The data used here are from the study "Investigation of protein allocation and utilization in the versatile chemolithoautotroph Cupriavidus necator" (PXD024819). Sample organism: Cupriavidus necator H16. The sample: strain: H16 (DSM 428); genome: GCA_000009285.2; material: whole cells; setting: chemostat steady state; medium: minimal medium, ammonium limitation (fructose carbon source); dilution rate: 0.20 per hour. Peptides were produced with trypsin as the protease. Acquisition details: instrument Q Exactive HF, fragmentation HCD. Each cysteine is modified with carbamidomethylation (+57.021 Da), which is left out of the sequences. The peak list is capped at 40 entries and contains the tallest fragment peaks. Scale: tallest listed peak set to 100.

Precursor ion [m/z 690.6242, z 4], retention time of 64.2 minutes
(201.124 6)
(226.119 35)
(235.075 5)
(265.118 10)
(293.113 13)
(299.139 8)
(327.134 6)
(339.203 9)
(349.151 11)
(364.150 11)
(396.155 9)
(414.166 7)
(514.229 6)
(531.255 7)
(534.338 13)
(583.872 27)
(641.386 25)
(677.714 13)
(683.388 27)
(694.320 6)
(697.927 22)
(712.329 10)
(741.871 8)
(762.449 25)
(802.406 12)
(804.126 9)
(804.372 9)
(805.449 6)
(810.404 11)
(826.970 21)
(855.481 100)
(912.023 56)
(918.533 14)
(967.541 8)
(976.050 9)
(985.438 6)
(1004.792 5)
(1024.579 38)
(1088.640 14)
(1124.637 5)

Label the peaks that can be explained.
855.481: y(16)++
912.023: y(17)++
1024.579: y(19)++
226.119: internal PQ
583.872: y(11)++
683.388: y(19)+++
762.449: y(14)++
641.386: y(12)++
697.927: y(13)++
826.970: y(15)++
534.338: y(10)++
349.151: b(3)
712.329: b(6)
339.203: internal LPQ
976.050: y(18)++
396.155: internal YYS-H2O
967.541: y(18)-NH3++
299.139: internal YY-CO
414.166: internal YYS
694.320: b(6)-H2O
327.134: internal YY
201.124: internal SL
1124.637: y(21)++

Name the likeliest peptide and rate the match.
  GQYYSLPQLGEELDVAVGRLPVSIR (prob. 99%)